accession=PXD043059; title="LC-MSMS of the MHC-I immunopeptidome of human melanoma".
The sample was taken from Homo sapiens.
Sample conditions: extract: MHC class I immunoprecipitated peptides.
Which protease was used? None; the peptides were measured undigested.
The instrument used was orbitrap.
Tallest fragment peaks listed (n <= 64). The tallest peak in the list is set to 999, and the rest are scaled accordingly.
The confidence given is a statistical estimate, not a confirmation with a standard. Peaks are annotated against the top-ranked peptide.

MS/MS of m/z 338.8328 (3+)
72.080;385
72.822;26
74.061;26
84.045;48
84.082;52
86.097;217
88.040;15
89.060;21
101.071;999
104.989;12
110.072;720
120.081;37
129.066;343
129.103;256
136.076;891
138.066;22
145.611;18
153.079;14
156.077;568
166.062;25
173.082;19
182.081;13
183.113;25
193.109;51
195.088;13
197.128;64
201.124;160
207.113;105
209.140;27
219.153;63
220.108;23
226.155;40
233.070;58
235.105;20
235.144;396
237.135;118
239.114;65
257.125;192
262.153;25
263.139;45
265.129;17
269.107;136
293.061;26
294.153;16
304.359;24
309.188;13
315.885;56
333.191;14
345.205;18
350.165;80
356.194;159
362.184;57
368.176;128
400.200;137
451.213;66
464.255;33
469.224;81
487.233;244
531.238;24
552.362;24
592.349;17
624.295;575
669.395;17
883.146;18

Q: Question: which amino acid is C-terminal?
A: It is histidine (H).

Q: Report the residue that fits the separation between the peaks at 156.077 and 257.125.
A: The spacing of 101.048 matches threonine (T), whose residue mass is 101.048.

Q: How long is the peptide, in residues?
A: Number of residues: 9.

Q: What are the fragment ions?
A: [(156.077, "y1"), (257.125, "y2"), (356.194, "y3"), (487.233, "y4"), (624.295, "y5"), (362.184, "y6^2"), (129.066, "b2"), (138.066, "y1-18"), (239.114, "y2-18"), (469.224, "y4-18"), (101.071, "a2"), (183.113, "internal VT-18"), (201.124, "internal VT"), (209.140, "internal VH-28"), (235.144, "internal YV-28"), (237.135, "internal VH"), (263.139, "internal YV"), (269.107, "internal HM"), (368.176, "internal VHM"), (400.200, "internal YVH"), (531.238, "internal YVHM"), (72.080, "immonium V"), (74.061, "immonium T"), (110.072, "immonium H"), (136.076, "immonium Y")]

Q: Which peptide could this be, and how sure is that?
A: GAYVHMVTH
ID confidence: secure, 99%

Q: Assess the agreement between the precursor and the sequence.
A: Taking 338.8324 as the calculated m/z, the error equals +1.3 ppm.

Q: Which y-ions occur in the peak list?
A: y1, y2, y3, y4, y5 and y6.

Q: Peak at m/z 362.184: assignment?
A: m/z 362.184 is y6^2: the last 6 residues (VHMVTH), charge 2+.

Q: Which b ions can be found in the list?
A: b2.